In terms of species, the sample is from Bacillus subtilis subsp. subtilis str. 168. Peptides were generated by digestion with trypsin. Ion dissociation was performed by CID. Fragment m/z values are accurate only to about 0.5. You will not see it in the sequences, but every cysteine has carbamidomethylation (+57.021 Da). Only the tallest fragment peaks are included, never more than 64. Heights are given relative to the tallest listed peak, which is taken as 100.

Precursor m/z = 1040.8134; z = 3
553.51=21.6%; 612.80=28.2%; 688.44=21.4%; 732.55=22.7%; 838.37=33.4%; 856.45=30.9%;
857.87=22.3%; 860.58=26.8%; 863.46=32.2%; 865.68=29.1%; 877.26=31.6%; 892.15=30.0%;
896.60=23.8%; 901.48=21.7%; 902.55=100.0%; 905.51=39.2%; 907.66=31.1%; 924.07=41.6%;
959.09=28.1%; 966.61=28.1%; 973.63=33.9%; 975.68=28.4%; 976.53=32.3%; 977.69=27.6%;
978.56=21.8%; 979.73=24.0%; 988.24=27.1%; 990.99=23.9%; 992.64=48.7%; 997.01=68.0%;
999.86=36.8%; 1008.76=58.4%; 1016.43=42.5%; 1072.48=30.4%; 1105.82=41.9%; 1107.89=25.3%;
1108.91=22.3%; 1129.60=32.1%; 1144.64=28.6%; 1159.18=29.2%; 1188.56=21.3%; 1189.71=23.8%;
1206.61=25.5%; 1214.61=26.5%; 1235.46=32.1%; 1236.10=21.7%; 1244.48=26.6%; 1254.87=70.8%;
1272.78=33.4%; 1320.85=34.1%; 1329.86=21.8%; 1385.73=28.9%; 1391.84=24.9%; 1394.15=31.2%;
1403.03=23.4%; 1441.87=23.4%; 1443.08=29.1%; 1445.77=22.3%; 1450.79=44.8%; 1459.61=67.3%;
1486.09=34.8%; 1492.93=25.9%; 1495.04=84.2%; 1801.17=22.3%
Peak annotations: 863.46: y8+, 992.64: y9+ +E, 1105.82: y10+ +L, 1206.61: y11+ +T, 1320.85: y12+ +N, 1391.84: y13+ +A, 1492.93: y14+ +T, 688.44: b6+, 902.55: b8+ +DV, 1144.64: b10+ +NQ, 1272.78: b11+ +Q, 1385.73: b12+ +L, 865.68: b15++ +DQT, 1801.17: b16+ +A, 1008.76: b18++ +NT, 1129.60: b20++ +LE, 1403.03: b25++, 1459.61: b26++ +I, 1495.04: b27++ +A, 1189.71: y11-NH3+, 892.15: b16-H2O++, 999.86: b18-H2O++, 1486.09: b27-H2O++
Putative peptide: MSDLLQDVNQQLDQTANTLESTDQDIAN (probable, 90%)
Formula: C126H206N36O54S
Share of listed intensity explained: 42%
From protein: Protein YukE (yukE, C0SP85)
Position in protein: 66-93
Specificity: one end was not made by the enzyme
Order taken from the database: M1-Q6, D7-V8, N9-Q10, D13-Q14, S21-D25